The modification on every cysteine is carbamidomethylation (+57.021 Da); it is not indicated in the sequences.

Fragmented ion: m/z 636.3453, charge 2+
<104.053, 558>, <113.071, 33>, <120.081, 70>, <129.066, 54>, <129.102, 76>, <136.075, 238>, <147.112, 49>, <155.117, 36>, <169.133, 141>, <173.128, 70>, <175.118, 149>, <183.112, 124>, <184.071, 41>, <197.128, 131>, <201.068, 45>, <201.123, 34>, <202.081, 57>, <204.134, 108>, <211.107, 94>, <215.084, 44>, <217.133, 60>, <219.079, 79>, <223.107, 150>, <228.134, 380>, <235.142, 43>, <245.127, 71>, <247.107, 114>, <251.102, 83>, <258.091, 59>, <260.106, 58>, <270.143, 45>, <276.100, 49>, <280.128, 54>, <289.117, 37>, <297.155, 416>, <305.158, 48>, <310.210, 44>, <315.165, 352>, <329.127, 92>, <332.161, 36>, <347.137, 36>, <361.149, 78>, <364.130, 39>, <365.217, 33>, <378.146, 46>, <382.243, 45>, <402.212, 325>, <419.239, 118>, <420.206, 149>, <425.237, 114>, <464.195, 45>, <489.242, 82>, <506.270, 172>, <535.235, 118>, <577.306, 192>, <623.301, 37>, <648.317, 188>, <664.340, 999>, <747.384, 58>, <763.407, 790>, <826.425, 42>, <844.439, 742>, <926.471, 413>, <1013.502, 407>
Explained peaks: 844.439 = y8; 297.155 = b3-H2O; 228.134 = b2; 315.165 = b3; 648.317 = y6; 420.206 = y4; 535.235 = y5; 425.237 = int. PVLD; 204.134 = y2; 211.107 = b2-NH3; 129.102 = y1-H2O; 747.384 = y7; 147.112 = y1; 310.210 = int. LPV; 826.425 = y8-H2O
Interpretation: LNSLPVLDSEGK (confident)
Chemical formula: C55H94N14O20
Explained intensity: 30%
Backbone bonds with an ion: 9 of 11
Protein: Inosine-5'-monophosphate dehydrogenase (HMPREF9195_00838, A0AA87TFB7)
Location: 194-205
Precursor neutral mass: 1270.676 Da
Residues whose order the peaks leave open: L1-N2, S9-E10
Probably co-isolated: AGMSYVSASPFR [z=2] - 129.066 = b2; 175.118 = y1; 260.106 = b3; 347.137 = b4; 419.239 = y3; 506.270 = y4; 577.306 = y5; 664.340 = y6; 763.407 = y7; 926.471 = y8; 1013.502 = y9

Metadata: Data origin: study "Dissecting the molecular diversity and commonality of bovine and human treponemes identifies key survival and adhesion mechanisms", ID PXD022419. The sample: material: cell pellet. The peptides come from proteins digested with trypsin. MS/MS acquired on Q Exactive.